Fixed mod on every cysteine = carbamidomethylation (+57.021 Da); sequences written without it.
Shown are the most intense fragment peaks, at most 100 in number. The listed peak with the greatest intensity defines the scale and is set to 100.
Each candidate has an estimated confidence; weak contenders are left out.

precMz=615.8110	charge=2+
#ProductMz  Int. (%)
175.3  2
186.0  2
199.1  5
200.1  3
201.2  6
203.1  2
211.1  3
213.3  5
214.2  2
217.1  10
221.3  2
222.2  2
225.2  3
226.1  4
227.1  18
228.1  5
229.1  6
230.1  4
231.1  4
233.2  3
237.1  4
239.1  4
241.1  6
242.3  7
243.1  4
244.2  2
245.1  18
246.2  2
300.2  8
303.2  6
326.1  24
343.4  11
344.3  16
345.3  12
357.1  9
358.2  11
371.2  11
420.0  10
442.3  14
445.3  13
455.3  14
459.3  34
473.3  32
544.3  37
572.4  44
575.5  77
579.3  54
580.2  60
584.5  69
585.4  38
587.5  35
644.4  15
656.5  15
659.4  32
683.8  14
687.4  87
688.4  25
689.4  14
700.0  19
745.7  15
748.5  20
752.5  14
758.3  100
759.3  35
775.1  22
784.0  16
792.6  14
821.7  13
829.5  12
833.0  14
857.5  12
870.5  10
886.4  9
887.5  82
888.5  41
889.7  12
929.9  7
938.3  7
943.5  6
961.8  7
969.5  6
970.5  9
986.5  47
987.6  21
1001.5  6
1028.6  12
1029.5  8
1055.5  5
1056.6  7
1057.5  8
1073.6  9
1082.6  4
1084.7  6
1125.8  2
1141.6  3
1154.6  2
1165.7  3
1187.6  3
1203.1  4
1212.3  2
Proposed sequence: (+26.02)-MSVEADINGLR, probability 80%; none of these, probability 20%
Fragment annotation: 345.3 = y3, 459.3 = y4, 572.4 = y5, 687.4 = y6, 758.3 = y7, 887.5 = y8, 986.5 = y9, 1073.6 = y10, 245.1 = b2, 473.3 = b4, 544.3 = b5, 659.4 = b6, 886.4 = b8, 943.5 = b9, 442.3 = y4-17, 969.5 = y9-17, 1055.5 = y10-18, 227.1 = b2-18, 326.1 = b3-18, 455.3 = b4-18, 217.1 = a2, 445.3 = a4, 344.3 = b3 or y6(2+), 688.4 = y6 M+1, 759.3 = y7 M+1, 888.5 = y8 M+1, 987.6 = y9 M+1

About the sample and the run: The sample was prepared from Arabidopsis thaliana. For digestion, trypsin was used. For these measurements the instrument was LTQ Orbitrap Velos. Expect fragment mass errors of up to 0.5 m/z.